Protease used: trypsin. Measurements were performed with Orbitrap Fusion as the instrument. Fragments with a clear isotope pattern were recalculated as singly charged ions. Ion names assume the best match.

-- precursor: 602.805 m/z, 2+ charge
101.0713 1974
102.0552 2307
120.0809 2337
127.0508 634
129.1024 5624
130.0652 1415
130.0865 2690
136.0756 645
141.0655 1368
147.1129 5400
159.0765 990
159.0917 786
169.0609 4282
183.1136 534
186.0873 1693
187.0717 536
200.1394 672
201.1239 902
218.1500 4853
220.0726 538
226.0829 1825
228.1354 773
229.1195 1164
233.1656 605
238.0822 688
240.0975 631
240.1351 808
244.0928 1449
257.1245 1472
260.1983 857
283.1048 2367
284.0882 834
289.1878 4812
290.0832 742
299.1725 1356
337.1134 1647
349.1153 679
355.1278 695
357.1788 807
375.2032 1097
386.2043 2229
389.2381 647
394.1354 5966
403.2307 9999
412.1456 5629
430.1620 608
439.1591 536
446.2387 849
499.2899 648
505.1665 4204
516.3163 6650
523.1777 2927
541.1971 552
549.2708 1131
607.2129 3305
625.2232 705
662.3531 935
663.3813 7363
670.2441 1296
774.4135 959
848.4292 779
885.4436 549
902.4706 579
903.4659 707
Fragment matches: y2 (260.20), y3 (389.24), y4 (549.27), y5 (662.35), y6 (848.43), b2 (229.12), b3 (357.18), a2 (201.12), immonium Q (101.07), immonium E (102.06), immonium W (159.09)
Interpretation: LDQWLC(+57.02)EKL
Chance of being right: 0.90
Modifications: carbamidomethylation on C6
Chemical formula: C54H85N13O16S
Matched intensity: 10%
Bond coverage: 6 of 8
Protein: Alpha-lactalbumin (LALBA, P00711)
Residues: 134-142
Species: Bos taurus
Residues the ladder does not order: L1-D2, K8-L9